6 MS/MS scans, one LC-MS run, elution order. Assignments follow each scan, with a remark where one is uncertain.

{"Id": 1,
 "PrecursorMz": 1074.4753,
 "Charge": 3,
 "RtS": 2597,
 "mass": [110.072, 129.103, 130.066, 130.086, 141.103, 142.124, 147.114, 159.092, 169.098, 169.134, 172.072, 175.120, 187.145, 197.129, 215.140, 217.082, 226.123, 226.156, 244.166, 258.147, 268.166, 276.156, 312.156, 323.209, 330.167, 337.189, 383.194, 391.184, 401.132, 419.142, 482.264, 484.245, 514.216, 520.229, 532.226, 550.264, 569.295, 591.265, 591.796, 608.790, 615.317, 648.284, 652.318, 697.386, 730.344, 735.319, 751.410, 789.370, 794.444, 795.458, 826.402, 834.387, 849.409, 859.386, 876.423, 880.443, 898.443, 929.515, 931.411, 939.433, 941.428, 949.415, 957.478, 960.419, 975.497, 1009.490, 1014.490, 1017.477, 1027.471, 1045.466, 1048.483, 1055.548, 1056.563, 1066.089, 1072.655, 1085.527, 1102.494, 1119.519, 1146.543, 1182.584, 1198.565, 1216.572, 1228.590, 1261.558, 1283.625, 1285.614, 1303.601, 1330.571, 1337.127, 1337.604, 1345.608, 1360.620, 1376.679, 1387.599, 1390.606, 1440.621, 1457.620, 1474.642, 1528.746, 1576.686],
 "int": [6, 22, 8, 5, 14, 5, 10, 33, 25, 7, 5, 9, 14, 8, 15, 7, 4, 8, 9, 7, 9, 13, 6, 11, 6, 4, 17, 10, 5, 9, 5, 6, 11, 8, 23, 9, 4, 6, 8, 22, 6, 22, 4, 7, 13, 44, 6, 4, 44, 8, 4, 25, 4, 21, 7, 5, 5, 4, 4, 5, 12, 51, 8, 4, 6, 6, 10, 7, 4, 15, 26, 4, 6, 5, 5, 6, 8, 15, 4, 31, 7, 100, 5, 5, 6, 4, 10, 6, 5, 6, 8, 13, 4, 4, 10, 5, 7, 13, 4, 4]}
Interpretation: LTDSDPPKYEDEWGNNGSPAVDVSGGE(+14.02)DEK
Match confidence: 70%
Lower-ranked matches: LTDSDPPKYEDEWGNNGSPAVDVSGGED(+14.02)EK 5%
Too few site-determining ions to place the modification firmly.
Precursor neutral mass: 3220.404 Da
What each peak is (top candidate): 129.103 [y1-H2O]; 130.066 [y2-NH3++]; 130.086 [y1-NH3]; 141.103 [int PA-CO]; 147.114 [y1]; 159.092 [W immonium]; 169.098 [int PA]; 172.072 [int GN]; 187.145 [a2]; 197.129 [b2-H2O]; 215.140 [b2]; 217.082 [int TD]; 226.156 [int PK]; 258.147 [y2-H2O]; 268.166 [int PAV]; 276.156 [y2]; 312.156 [b3-H2O]; 323.209 [int PPK]; 330.167 [b3]; 383.194 [int PAVD]; 391.184 [y3]; 419.142 [int TDSD]; 482.264 [int PAVDV]; 514.216 [b5-H2O]; 532.226 [b5]; 569.295 [int PAVDVS]; 591.265 [y5]; 608.790 [y12++]; 615.317 [int PPKYE]; 648.284 [y6]; 730.344 [int PPKYED]; 735.319 [y7]; 834.387 [y8]; 931.411 [b16++]; 949.415 [y9]; 1048.483 [y10]; 1102.494 [y11-NH3]; 1119.519 [y11]; 1146.543 [b10]; 1198.565 [y12-H2O]; 1216.572 [y12]; 1261.558 [b11]; 1303.601 [y13]; 1345.608 [y25++]; 1360.620 [y14]; 1390.606 [b12]; 1576.686 [b13]

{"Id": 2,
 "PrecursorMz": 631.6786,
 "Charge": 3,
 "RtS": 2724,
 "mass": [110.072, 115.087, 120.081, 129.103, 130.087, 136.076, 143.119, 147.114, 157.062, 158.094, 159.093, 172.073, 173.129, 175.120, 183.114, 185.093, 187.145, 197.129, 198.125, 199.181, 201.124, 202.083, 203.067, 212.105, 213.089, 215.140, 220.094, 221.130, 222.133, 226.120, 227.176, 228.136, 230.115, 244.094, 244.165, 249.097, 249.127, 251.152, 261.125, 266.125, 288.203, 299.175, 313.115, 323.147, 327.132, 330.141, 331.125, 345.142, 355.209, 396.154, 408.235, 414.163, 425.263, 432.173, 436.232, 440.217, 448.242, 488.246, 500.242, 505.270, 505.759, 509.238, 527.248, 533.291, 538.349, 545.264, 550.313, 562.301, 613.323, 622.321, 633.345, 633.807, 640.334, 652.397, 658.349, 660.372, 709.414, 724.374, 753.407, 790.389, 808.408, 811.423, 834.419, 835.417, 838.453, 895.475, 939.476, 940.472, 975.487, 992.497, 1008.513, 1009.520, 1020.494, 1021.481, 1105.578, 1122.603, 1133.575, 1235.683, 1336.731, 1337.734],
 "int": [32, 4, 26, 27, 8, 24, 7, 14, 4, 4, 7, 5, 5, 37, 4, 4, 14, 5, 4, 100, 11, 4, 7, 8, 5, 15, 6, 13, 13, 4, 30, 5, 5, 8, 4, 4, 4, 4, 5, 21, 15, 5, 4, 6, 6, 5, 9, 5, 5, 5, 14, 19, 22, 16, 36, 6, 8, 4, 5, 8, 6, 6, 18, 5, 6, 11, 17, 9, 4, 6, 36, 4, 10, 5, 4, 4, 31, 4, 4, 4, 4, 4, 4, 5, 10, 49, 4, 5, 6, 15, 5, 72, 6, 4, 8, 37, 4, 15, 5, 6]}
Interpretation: LLSN(+0.98)QTLLNGEGNLHIR
Match confidence: 75%
Lower-ranked matches: LLSNQ(+0.98)TLLNGEGNLHIR 15%
Precursor neutral mass: 1892.014 Da
What each peak is (top candidate): 110.072 [H immonium]; 158.094 [y1-NH3]; 172.073 [int NG]; 173.129 [int LS-CO]; 175.120 [y1]; 183.114 [int LS-H2O]; 187.145 [int TL-CO]; 197.129 [int TL-H2O]; 199.181 [a2]; 201.124 [int LS]; 203.067 [int SN(+0.98)]; 212.105 [int QT-H2O]; 215.140 [int TL]; 227.176 [b2]; 228.136 [int LN]; 230.115 [int QT]; 244.094 [int N(+0.98)Q]; 251.152 [int LH]; 288.203 [y2]; 313.115 [int SN(+0.98)Q-H2O]; 327.132 [int N(+0.98)QT-H2O]; 331.125 [int SN(+0.98)Q]; 345.142 [int N(+0.98)QT]; 355.209 [y6++]; 408.235 [y3-NH3]; 425.263 [y3]; 432.173 [int SN(+0.98)QT]; 448.242 [y8++]; 505.270 [y9++]; 538.349 [y4]; 640.334 [b6-H2O]; 652.397 [y5]; 658.349 [b6]; 709.414 [y6]; 753.407 [b7-H2O]; 838.453 [y7]; 895.475 [y8]; 992.497 [y9-NH3]; 1009.520 [y9]; 1105.578 [y10-NH3]; 1122.603 [y10]; 1235.683 [y11]; 1336.731 [y12]; 1337.734 [y12 isotope]

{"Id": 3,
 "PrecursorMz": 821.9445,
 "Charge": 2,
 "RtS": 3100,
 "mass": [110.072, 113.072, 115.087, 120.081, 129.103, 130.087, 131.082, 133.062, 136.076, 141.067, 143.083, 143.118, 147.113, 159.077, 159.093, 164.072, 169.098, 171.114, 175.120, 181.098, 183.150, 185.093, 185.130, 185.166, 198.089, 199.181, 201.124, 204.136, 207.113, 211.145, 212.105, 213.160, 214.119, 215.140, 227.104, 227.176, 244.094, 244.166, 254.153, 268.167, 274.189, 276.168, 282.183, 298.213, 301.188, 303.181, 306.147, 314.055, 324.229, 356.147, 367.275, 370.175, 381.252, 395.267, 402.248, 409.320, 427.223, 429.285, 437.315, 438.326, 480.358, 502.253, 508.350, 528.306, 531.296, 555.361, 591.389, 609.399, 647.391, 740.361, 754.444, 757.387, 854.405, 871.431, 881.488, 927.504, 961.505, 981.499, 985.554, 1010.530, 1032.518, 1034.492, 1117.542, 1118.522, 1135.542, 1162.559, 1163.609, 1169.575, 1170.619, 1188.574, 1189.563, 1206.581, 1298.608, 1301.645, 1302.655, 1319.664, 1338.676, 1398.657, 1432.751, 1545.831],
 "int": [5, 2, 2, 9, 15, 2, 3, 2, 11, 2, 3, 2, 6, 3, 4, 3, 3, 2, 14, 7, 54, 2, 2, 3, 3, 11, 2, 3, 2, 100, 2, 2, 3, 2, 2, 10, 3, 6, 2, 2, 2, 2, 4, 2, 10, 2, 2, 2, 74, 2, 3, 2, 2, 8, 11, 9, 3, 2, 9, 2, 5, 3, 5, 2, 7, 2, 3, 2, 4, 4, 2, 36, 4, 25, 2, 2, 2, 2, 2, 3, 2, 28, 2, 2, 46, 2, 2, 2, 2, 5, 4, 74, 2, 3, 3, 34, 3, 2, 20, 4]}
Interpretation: PLLIATYNPEEGAVR
Match confidence: 99%
Monoisotopic mass: 1641.8726 Da; Matched intensity: 77%; Bond coverage: 12 of 14; Precursor neutral mass: 1641.874 Da
What each peak is: 136.076 [Y immonium]; 143.118 [int AV-CO]; 171.114 [int AV]; 175.120 [y1]; 183.150 [a2]; 185.130 [int IA]; 199.181 [int LL-CO]; 211.145 [b2]; 212.105 [int NP]; 227.104 [int PE]; 227.176 [int LL]; 274.189 [y2]; 298.213 [int LIA]; 324.229 [b3]; 356.147 [int PEE]; 402.248 [y4]; 409.320 [a4]; 437.315 [b4]; 480.358 [a5]; 508.350 [b5]; 531.296 [y5]; 591.389 [b6-H2O]; 609.399 [b6]; 740.361 [y7-NH3]; 757.387 [y7]; 854.405 [y8-NH3]; 871.431 [y8]; 1034.492 [y9]; 1117.542 [y10-H2O]; 1118.522 [y10-NH3]; 1135.542 [y10]; 1188.574 [y11-H2O]; 1189.563 [y11-NH3]; 1206.581 [y11]; 1301.645 [y12-H2O]; 1302.655 [y12-H2O isotope]; 1319.664 [y12]; 1432.751 [y13]; 1545.831 [y14]

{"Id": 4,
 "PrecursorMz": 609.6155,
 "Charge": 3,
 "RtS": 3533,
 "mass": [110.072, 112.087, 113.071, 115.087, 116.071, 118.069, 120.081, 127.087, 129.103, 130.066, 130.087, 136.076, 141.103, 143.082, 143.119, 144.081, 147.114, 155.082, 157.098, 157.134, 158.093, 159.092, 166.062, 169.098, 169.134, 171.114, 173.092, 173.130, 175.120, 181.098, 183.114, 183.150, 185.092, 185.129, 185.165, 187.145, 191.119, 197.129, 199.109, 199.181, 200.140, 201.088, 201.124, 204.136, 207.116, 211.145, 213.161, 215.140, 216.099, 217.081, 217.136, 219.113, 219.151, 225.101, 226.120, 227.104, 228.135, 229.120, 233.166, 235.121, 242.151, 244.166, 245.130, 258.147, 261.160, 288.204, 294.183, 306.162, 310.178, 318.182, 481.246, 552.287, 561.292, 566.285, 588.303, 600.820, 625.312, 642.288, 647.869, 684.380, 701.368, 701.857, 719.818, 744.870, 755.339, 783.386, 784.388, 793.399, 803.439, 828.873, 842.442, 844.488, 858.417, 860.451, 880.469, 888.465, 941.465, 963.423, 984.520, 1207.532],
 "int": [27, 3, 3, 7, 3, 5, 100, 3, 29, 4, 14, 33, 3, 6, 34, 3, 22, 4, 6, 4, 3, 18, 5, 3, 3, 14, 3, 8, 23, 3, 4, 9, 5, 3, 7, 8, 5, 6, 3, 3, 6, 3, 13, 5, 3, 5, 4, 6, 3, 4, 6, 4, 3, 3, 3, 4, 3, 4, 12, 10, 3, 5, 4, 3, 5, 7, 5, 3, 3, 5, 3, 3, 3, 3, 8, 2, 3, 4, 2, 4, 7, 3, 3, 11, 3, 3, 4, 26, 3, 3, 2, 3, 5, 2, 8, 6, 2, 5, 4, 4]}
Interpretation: AVFASGSPFPSFEYNGK with a sodium ion in place of a proton (+21.982 Da); the site is not settled
Match confidence: 75%
Precursor neutral mass: 1825.825 Da
What each peak is: 120.081 [F immonium]; 129.103 [y1-H2O]; 130.087 [y1-NH3]; 136.076 [Y immonium]; 143.119 [a2]; 147.114 [y1]; 171.114 [b2]; 204.136 [y2]; 216.099 [int ASG]; 318.182 [b3]; 481.246 [y4]; 719.818 [y13++]; 755.339 [y14++]; 828.873 [y15++]; 963.423 [y8]

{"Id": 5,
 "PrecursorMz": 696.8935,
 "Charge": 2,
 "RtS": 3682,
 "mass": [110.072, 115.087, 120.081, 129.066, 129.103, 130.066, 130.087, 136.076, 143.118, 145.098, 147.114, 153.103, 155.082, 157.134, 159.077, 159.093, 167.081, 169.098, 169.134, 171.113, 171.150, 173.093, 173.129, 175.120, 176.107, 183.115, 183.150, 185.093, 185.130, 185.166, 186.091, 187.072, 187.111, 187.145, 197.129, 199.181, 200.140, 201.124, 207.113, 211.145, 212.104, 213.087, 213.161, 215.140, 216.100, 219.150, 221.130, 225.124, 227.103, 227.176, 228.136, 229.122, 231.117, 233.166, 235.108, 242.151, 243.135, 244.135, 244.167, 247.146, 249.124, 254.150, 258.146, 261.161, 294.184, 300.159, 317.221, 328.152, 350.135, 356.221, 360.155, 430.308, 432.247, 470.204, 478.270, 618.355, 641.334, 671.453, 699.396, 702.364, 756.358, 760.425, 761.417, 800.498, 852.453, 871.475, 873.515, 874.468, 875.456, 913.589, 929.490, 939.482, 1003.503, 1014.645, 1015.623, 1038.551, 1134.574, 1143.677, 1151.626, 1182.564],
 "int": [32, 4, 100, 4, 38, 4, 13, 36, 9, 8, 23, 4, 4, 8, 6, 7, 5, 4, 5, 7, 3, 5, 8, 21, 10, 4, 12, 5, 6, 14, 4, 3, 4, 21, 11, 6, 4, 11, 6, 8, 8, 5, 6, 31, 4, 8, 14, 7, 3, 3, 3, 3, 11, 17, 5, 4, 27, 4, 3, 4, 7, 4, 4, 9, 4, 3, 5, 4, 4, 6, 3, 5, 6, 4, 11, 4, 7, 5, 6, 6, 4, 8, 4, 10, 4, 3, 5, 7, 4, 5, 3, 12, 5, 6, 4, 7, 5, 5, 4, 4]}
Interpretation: FTETIELQIGLK picked at isotope +1
Match confidence: 90%
Monoisotopic mass: 1390.7708 Da; Matched intensity: 29%; Bond coverage: 7 of 11; Precursor neutral mass: 1391.772 Da (M+1 peak)
What each peak is: 120.081 [F immonium]; 129.103 [y1-H2O]; 130.087 [y1-NH3]; 147.114 [y1]; 221.130 [a2]; 231.117 [b2-H2O]; 249.124 [b2]; 317.221 [y3]; 356.221 [int IEL]; 360.155 [b3-H2O]; 430.308 [y4]; 671.453 [y6]; 800.498 [y7]; 913.589 [y8]; 1143.677 [y10]

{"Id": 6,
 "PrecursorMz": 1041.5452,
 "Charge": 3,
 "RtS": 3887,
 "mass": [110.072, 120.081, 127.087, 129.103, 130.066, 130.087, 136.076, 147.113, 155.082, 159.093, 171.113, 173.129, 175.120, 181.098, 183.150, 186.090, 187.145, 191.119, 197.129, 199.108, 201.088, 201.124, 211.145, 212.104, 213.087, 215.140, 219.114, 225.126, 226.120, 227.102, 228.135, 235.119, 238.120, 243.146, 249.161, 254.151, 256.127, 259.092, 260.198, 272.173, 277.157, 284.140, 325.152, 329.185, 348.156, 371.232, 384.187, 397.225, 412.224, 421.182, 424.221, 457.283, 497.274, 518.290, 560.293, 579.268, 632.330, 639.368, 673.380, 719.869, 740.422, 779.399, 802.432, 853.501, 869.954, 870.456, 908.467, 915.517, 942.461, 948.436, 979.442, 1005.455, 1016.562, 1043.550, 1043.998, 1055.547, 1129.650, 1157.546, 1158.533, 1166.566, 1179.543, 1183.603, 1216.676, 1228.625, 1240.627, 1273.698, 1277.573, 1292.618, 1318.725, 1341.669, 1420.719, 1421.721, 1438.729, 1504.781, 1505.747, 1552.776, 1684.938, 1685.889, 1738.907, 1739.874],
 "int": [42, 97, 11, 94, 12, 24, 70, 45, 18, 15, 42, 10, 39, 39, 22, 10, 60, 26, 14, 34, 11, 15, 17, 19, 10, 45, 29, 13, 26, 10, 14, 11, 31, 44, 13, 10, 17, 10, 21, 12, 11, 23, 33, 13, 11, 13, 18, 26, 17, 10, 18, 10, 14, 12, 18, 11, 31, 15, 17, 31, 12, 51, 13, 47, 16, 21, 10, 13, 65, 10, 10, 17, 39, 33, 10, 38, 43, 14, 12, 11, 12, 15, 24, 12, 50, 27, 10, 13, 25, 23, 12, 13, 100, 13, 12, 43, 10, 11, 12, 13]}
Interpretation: TVNK(+14.02)PWIYISGPTVNPTGQLYFNEEIK
Match confidence: 35%
Precursor neutral mass: 3121.614 Da
What each peak is: 120.081 [F immonium]; 127.087 [int GP-CO]; 129.103 [y1-H2O]; 130.087 [y1-NH3]; 136.076 [Y immonium]; 147.113 [y1]; 155.082 [int GP]; 159.093 [W immonium]; 171.113 [int PT-CO]; 173.129 [a2]; 181.098 [int PT-H2O]; 186.090 [int GQ]; 199.108 [int PT]; 201.124 [b2]; 212.104 [int NP]; 249.161 [int IY-CO]; 259.092 [int EE]; 260.198 [y2]; 277.157 [int IY]; 284.140 [int PW]; 371.232 [y3-H2O]; 384.187 [int PTGQ]; 397.225 [int PWI]; 412.224 [int PTVN]; 457.283 [b4]; 497.274 [int PTGQL]; 518.290 [y4]; 560.293 [int PWIY]; 632.330 [y5]; 719.869 [y12++]; 740.422 [b6]; 779.399 [y6]; 853.501 [b7]; 942.461 [y7]; 1016.562 [b8]; 1055.547 [y8]; 1129.650 [b9]; 1166.566 [y9-NH3]; 1183.603 [y9]; 1216.676 [b10]; 1240.627 [y10]; 1273.698 [b11]; 1341.669 [y11]; 1420.719 [y12-H2O]; 1421.721 [y12-H2O isotope]; 1438.729 [y12]; 1552.776 [y13]

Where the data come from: Proteins were digested with trypsin. The peptide ions were fragmented by HCD.